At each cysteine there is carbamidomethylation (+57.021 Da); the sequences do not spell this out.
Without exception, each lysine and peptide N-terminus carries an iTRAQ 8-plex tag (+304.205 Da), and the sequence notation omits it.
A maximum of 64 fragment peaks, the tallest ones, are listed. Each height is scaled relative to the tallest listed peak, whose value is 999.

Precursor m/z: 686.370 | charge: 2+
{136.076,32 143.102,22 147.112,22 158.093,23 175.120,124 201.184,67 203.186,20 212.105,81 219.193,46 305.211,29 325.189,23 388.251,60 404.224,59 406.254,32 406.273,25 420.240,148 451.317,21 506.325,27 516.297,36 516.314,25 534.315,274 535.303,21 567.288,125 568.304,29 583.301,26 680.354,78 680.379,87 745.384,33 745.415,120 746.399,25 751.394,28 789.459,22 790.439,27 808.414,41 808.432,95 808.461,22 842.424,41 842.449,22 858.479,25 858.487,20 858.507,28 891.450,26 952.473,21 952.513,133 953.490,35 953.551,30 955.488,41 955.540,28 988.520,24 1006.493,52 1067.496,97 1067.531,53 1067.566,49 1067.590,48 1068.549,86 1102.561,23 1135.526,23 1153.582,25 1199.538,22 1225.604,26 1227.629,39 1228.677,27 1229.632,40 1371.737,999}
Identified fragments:
136.076: imm(Y)
158.093: y1-NH3
175.120: y1
305.211: cleaved tag
420.240: b1
583.301: b2
789.459: y7
842.424: b5
952.513: y8
955.488: b6
Suggested sequence: DYSTAILER
How sure: high
Other possibilities: none in contention
Modifications: only the fixed ones; Chemical formula: C53[13C]7H98N15[15N]O20; Calculated monoisotopic mass: 1370.7348 Da; Matched intensity: 15%; Bond coverage: 5 of 8; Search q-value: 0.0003; Measured neutral mass: 1370.725 Da; Order not fixed by the main ion series: S3-A5, L7-E8
Likely co-fragmented peptide: TQPNIEDM[Oxidation]GALYSAAR, charge 3, m/z 686.34; its peaks: y4 404.224, y5 567.288, y6 680.379, b4 745.415, y8 808.432, b5 858.507, y11 1199.538

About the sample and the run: The sample analysed here came from Arachis hypogaea. The sample: run type: fraction series; material: shell; extract: high-pH reversed-phase peptide fraction; itraq channels: mixed treatment conditions. The protease here was trypsin. Instrument used: TripleTOF 5600.